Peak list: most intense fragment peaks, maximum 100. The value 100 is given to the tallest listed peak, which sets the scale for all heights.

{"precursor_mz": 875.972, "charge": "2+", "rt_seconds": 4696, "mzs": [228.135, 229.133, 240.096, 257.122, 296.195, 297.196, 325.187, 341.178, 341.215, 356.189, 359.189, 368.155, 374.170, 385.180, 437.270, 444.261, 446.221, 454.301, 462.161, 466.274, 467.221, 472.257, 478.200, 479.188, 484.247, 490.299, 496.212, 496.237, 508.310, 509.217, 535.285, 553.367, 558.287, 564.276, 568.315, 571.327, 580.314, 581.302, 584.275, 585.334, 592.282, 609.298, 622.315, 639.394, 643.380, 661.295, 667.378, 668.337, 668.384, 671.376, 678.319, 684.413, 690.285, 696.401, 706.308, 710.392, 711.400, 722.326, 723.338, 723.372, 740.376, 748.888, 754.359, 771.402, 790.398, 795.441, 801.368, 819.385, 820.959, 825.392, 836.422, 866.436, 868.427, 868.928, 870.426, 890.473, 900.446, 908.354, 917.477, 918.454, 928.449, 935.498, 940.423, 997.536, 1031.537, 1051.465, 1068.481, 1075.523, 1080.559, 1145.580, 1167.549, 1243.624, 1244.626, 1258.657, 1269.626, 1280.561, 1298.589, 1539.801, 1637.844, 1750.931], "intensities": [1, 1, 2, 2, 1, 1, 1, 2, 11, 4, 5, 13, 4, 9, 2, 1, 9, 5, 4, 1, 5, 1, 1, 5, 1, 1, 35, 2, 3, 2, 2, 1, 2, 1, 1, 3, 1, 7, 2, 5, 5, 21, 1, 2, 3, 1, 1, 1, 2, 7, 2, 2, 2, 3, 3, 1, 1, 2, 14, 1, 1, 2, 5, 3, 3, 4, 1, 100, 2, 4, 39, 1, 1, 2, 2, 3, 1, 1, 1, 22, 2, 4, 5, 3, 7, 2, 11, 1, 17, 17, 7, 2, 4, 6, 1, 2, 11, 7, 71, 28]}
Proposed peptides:
1. IPPSIYPIC(cam)PFPPPR (confidence 0.90)
Mods: carbamidomethylation on C9
Formula: C85H127N19O19S
Theoretical neutral mass: 1749.9276 Da
Intensity explained: 21%
Bond coverage: 6 of 14
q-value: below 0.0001
Measured neutral mass: 1749.929 Da
Peak labels: 466.274 y4, 490.299 b5-H2O, 508.310 b5, 622.315 y10++, 643.380 a6, 671.376 b6, 710.392 y6, 870.426 y7, 1080.559 y9, 1243.624 y10, 1637.844 y14, 1750.931 precursor

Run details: The study characterises the proteome of rainbow trout coelomic fluid and looks for proteins that explain why salmonid eggs stay viable after ovulation. Coelomic fluid from three salmonid species was compared with ovarian fluid from non-salmonid fishes. Rainbow trout coelomic fluid was also fractionated by gel filtration and anion exchange, and the fractions that preserved egg viability were analysed. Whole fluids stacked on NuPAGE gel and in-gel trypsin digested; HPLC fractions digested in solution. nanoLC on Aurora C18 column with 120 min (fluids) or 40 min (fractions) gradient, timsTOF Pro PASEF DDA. Proteolysis was carried out with trypsin. MS instrument: timsTOF Pro.